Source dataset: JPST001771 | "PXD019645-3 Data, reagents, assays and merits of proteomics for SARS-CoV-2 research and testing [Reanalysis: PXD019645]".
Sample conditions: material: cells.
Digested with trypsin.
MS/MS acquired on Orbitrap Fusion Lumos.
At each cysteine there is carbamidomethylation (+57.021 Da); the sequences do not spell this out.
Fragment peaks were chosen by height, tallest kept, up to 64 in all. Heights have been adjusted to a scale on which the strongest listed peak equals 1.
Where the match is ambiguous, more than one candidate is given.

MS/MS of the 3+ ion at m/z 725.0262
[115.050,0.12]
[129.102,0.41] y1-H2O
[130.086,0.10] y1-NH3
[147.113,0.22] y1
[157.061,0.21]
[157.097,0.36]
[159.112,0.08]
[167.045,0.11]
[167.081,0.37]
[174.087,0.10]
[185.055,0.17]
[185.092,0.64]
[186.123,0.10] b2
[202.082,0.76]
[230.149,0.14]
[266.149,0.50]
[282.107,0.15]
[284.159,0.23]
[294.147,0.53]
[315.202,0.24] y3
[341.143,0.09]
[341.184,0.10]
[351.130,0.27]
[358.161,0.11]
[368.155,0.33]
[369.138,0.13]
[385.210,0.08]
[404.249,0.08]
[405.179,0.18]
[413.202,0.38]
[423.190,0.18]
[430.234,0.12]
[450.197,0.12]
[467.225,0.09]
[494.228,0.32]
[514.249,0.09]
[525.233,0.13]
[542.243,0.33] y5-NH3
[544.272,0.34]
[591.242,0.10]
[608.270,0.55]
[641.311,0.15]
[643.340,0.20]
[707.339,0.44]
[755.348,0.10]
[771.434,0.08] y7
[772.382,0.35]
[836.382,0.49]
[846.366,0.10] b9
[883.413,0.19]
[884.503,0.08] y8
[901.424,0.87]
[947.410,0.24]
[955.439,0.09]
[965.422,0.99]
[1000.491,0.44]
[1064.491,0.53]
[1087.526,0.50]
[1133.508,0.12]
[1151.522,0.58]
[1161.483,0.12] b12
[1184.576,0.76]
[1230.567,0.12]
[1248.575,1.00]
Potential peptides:
1) KGNAEGSSDEEGKLVIDEPAK	90%
Mods: none
Calculated mass: 2172.0546 Da
Share of listed intensity explained: 10%